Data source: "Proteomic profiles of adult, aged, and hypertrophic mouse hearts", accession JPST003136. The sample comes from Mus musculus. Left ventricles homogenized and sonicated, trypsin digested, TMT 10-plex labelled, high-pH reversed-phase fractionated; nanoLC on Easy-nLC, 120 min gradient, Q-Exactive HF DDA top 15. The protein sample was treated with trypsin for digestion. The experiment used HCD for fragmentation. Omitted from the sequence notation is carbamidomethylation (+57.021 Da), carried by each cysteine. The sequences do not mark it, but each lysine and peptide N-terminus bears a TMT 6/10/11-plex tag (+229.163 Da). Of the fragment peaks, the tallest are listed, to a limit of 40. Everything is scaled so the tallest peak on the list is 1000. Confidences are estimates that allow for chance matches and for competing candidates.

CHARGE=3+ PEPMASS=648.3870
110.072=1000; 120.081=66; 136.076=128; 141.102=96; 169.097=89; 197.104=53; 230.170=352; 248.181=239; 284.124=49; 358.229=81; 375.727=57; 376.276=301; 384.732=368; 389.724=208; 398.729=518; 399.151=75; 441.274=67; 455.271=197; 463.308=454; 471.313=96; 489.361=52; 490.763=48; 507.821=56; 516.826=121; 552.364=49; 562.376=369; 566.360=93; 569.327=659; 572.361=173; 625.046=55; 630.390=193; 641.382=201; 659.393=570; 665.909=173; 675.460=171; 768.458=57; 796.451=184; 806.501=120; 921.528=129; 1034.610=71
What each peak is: 110.07 -> H immonium, 569.33 -> b8 2+, 659.39 -> b4, 398.73 -> b5 2+, 463.31 -> y2, 562.38 -> y3, 230.17 -> intact tag, 376.28 -> y1, 389.72 -> b5-H2O 2+, 641.38 -> b4-H2O, 455.27 -> b6 2+, 796.45 -> b5, 572.36 -> b3, 675.46 -> y4, 921.53 -> y6, 806.50 -> y5, 471.31 -> b2, 358.23 -> b1, 1034.61 -> y7, 768.46 -> a5
Matches:
#1 QITSHLLDMLVSK (very high, 99%)
PTMs: only the fixed ones
Molecular formula: C81[13C]8H153N19[15N]2O24S
Monoisotopic mass: 1942.1327 Da
Explained intensity: 74%
Protein's organism: Mus musculus
Observed mass: 1942.139 Da
Order not shown by the fragments: none